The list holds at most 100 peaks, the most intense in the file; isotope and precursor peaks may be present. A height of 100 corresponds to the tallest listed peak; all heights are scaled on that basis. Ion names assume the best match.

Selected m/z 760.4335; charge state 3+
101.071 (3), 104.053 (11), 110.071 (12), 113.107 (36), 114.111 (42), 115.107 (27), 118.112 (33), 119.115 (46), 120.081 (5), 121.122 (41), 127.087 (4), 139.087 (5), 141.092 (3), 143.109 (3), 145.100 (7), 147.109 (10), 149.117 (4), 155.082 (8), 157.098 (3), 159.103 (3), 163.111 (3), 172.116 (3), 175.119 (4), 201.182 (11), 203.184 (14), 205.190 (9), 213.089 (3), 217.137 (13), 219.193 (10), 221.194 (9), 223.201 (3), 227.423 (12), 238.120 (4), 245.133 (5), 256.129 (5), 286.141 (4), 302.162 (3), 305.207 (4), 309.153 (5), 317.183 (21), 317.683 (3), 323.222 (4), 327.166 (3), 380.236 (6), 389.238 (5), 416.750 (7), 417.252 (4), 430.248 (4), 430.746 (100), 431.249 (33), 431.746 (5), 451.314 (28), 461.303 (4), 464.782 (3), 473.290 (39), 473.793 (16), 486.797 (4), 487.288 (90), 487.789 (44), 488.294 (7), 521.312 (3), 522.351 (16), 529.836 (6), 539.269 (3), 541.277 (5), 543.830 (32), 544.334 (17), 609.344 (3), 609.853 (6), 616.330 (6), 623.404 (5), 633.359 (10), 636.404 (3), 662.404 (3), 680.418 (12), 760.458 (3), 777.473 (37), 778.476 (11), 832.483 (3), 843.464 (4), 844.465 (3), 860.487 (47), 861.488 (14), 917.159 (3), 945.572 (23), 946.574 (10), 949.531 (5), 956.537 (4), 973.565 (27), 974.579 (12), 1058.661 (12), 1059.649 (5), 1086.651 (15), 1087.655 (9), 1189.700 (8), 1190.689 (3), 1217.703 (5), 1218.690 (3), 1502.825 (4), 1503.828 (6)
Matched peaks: [(104.053, "immonium M"), (113.107, "reporter ion"), (114.111, "reporter ion"), (115.107, "reporter ion"), (118.112, "reporter ion"), (119.115, "reporter ion"), (121.122, "reporter ion"), (127.087, "int PG-CO"), (155.082, "int PG"), (217.137, "int LM-CO"), (238.120, "int PGT-H2O"), (245.133, "int LM"), (256.129, "int PGT"), (317.183, "b3 2+"), (317.683, "b3 2+ iso1"), (327.166, "int PGTA"), (380.236, "y5-H2O 2+"), (389.238, "y5 2+"), (430.746, "b5 2+"), (431.249, "b5 2+ iso1"), (431.746, "b5 2+ iso2"), (451.314, "y1"), (487.288, "b6 2+"), (487.789, "b6 2+ iso1"), (488.294, "b6 2+ iso2"), (522.351, "y2"), (543.830, "b7 2+"), (544.334, "b7 2+ iso1"), (609.344, "b8 2+"), (616.330, "b3-NH3"), (623.404, "y3"), (633.359, "b3"), (662.404, "y4-H2O"), (680.418, "y4"), (777.473, "y5"), (778.476, "y5 iso1"), (843.464, "b5-NH3"), (844.465, "b5-NH3 iso1"), (860.487, "b5"), (861.488, "b5 iso1"), (945.572, "a6"), (946.574, "a6 iso1"), (949.531, "y7"), (956.537, "b6-NH3"), (973.565, "b6"), (1058.661, "a7"), (1086.651, "b7"), (1087.655, "b7 iso1"), (1189.700, "a8"), (1217.703, "b8"), (1502.825, "b11"), (1503.828, "b11 iso1")]
Sequence: [iTRAQ8plex]-RGDINLLMLGDPGTAK[iTRAQ8plex] (prob. 99%)
Chemical formula: C85[13C]14H171N27[15N]2O29S
Monoisotopic mass: 2278.2929 Da
Precursor mass error: -6.2 ppm
Share of listed intensity explained: 77%
Bond coverage: 11 of 15
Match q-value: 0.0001

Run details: This sample is of Capra hircus origin. The sample: strain: Anhui white goat; material: ovary; itraq mix: prepubertal and pubertal ovaries. The sample was digested using trypsin. Mass spectrometer: Q Exactive HF.